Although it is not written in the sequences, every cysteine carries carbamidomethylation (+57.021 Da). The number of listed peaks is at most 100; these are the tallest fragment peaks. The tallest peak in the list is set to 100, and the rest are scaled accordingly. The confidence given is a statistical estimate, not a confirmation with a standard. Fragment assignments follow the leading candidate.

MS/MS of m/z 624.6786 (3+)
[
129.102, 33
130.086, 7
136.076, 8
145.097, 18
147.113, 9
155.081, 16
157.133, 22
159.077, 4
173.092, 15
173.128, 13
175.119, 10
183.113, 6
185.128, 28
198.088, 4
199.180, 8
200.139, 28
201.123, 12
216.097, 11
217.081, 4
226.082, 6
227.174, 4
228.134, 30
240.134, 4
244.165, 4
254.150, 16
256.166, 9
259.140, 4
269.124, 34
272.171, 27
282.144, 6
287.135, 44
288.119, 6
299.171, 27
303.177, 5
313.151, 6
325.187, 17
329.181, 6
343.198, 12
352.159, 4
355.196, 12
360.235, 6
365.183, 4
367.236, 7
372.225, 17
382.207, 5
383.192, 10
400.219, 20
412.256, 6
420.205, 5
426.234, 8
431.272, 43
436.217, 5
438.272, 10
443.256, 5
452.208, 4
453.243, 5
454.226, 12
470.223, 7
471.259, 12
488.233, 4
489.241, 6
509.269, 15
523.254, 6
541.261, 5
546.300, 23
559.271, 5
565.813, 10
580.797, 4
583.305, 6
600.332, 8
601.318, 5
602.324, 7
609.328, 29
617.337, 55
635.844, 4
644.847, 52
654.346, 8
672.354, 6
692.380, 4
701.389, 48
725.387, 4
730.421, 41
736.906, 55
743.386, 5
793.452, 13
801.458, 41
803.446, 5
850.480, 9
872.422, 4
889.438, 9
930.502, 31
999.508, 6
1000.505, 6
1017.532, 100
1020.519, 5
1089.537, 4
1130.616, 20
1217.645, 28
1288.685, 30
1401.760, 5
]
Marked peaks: 147.113 [y1], 360.235 [y3], 431.272 [y4], 546.300 [y5], 617.337 [y6], 730.421 [y7], 801.458 [y8], 930.502 [y9], 1017.532 [y10], 509.269 [y10++], 1130.616 [y11], 565.813 [y11++], 1217.645 [y12], 609.328 [y12++], 1288.685 [y13], 644.847 [y13++], 1401.760 [y14], 701.389 [y14++], 736.906 [y15++], 793.452 [y16++], 173.092 [b2], 287.135 [b3], 400.219 [b4], 471.259 [b5], 129.102 [y1-H2O], 130.086 [y1-NH3], 1000.505 [y10-NH3], 635.844 [y13-H2O++], 692.380 [y14-H2O++], 155.081 [b2-H2O], 269.124 [b3-H2O], 382.207 [b4-H2O], 383.192 [b4-NH3], 453.243 [b5-H2O], 454.226 [b5-NH3], 725.387 [b8-NH3], 145.097 [a2], 259.140 [a3], 372.225 [a4], 157.133 [LA-CO internal], 159.077 [AS internal], 173.128 [SI-CO internal], 183.113 [SI-H2O internal], 185.128 [LA internal], 198.088 [TN-H2O internal], 200.139 [NL-CO internal], 201.123 [SI internal], 216.097 [TN internal], 217.081 [SE internal], 228.134 [NL internal], 256.166 [AIA internal], 288.119 [SEA internal], 299.171 [NLA internal], 329.181 [TNL internal], 343.198 [AIAS internal], 412.256 [NLAI internal]
Candidate peptides: {"ATNLAIASISEAIADAGRK": "confident"}
PTMs: none | Elemental formula: C79H138N24O28 | Precursor mass error: +1.5 ppm | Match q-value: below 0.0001 | From protein: Beta-ketoacyl synthase (BATR1942_00930, A0ABM9SYB9) | Residues: 51-69 | Taxon: Bacillus atrophaeus | Neutral mass: 1871.014 Da

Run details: The material is from Bacillus atrophaeus ATCC 9372. Conditions of this sample: strain: ATCC 9372; material: spores; extract: SDS-PAGE single band, trypsin digest. The proteins had been digested by trypsin. MS used: Q Exactive HF.